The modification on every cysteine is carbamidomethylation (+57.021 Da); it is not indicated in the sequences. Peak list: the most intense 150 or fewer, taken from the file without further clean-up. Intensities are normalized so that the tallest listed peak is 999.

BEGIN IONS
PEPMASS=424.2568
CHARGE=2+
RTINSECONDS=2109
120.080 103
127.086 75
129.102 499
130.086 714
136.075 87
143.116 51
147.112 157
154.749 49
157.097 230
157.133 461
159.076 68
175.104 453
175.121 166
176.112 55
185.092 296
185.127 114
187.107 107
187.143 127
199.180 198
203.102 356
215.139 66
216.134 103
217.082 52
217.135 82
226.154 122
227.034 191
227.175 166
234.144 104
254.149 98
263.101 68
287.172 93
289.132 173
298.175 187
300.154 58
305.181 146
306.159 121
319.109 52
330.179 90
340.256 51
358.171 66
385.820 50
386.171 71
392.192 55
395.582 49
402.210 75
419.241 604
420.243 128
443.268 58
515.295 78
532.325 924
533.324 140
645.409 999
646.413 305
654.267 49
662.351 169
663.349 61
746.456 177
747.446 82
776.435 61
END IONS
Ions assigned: 175.121 y1 | 306.159 y2 | 419.241 y3 | 532.325 y4 | 645.409 y5 | 746.456 y6 | 203.102 b2 | 289.132 y2-NH3 | 515.295 y4-NH3 | 185.092 b2-H2O | 298.175 b3-H2O | 187.143 int(TL-CO) | 199.180 int(LI-CO) | 215.139 int(TL) | 227.175 int(LI) | 340.256 int(LII) | 420.243 y3 iso1 | 533.324 y4 iso1 | 646.413 y5 iso1
First choice: TTLIIMR, confident, 99%
PTMs: none
Calculated mass: 846.4997 Da
Matched intensity: 50%
Cleavages seen: 6 of 6
Protein: SLIT-ROBO Rho GTPase-activating protein 2 (SRGAP2, O75044)
Protein positions: 611-617
Species: Homo sapiens

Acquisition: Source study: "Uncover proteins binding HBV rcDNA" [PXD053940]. Sample from Homo sapiens. Host proteins taking part in repair of hepatitis B virus relaxed circular DNA into cccDNA were sought with an in vitro repair system. Streptavidin beads carrying biotinylated HBV rcDNA, or beads without rcDNA as control, were incubated with HepG2-NTCP-K7 cell extract, and the bound proteins were identified by mass spectrometry. Experimental condition: strain: HepG2-NTCP-K7; material: cell extract; time: 5 min; extract: streptavidin bead pull-down, urea elution. Protein cleavage by trypsin. Note that the data were acquired on Orbitrap Exploris 480 with HCD fragmentation.